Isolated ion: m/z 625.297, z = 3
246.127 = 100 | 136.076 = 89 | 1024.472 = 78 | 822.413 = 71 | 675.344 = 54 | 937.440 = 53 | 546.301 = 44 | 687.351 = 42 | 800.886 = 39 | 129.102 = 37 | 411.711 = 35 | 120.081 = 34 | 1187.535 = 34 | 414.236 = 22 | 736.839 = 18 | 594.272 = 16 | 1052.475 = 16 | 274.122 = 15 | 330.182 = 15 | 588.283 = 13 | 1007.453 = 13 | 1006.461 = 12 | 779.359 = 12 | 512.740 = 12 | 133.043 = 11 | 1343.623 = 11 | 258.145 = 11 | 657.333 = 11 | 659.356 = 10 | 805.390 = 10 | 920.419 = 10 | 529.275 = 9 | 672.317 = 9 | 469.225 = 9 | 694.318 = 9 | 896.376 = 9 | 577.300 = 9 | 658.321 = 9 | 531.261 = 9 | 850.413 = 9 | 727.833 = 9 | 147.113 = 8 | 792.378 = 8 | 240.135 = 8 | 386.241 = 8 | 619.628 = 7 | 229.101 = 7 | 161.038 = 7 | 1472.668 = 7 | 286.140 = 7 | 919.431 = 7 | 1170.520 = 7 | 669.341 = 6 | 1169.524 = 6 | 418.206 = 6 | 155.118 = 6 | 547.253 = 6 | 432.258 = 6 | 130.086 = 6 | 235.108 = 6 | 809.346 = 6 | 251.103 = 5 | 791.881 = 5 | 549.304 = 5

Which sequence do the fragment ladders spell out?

The precursor sits at m/z 625.297 with charge 3+, so the neutral mass is 1872.869 Da.

y ladder (C-terminus first), start = water + proton (19.018):
y1 147.113: +128.095 = K
y3 432.258: +285.145 = a gap consistent with E + R, or V + W
y4 546.301: +114.043 = N
y5 675.344: +129.043 = E
y6 822.413: +147.069 = F
y8 1024.472: +202.059 = a gap consistent with A + M, or D + S
y9 1187.535: +163.063 = Y
y 1343.623: +156.088 = a gap consistent with R, or G + V
y 1472.668: +129.045 = E
Subtract the last y ion from the whole peptide (MH+): 401.21 = a gap (residues unknown)

We read the b series from the N-terminus, starting from a proton (1.007):
b2 274.122: +273.115 = a gap consistent with C(+57.02) + L/I, or S + W
b4 531.261: +257.139 = a gap consistent with E + K, or R + T
b5 588.283: +57.022 = G
b6 687.351: +99.068 = V
b7 850.413: +163.062 = Y
b8 937.440: +87.027 = S
b9 1052.475: +115.035 = D

The complement of y 1472.668 lies 128.09 from b 274.122: K

That gives <273.115>KEGVYSDFEN<285.145>K; these steps do not settle the rest.

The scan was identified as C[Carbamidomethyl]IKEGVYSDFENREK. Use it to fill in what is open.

273.115 Da is C[Carbamidomethyl]I, whose residues add up to 273.115.
285.145 Da is RE, whose residues add up to 285.144.
Its calculated mass is 1872.868 Da, and the precursor gives 1872.869.

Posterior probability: 99%
Fragment matches: a_2 (246.127); imm. Y (136.076); y_8 (1024.472); y_6 (822.413); y_5 (675.344); b_8 (937.440); y_4 (546.301); b_6 (687.351); y_13^2 (800.886); y_1-H2O (129.102); y_6^2 (411.711); imm. F (120.081); y_9 (1187.535); internal KEGV (414.236); y_12^2 (736.839); y_9^2 (594.272); b_9 (1052.475); b_2 (274.122); b_5 (588.283); y_8-NH3 (1007.453); y_8-H2O (1006.461); y_8^2 (512.740); a_1 (133.043); y_11 (1343.623); y_2-H2O (258.145); y_5-H2O (657.333); a_6 (659.356); y_6-NH3 (805.390); b_8-NH3 (920.419); y_4-NH3 (529.275); y_11^2 (672.317); b_8^2 (469.225); y_5-NH3 (658.321); b_4 (531.261); b_7 (850.413); y_12-H2O^2 (727.833); y_1 (147.113); y_13-NH3^2 (792.378); p-NH3^3 (619.628); y_12 (1472.668); internal EGV (286.140); b_8-H2O (919.431); y_9-NH3 (1170.520); b_6-H2O (669.341); y_9-H2O (1169.524); y_3 (432.258); y_1-NH3 (130.086); internal YS (251.103); y_13-H2O^2 (791.881)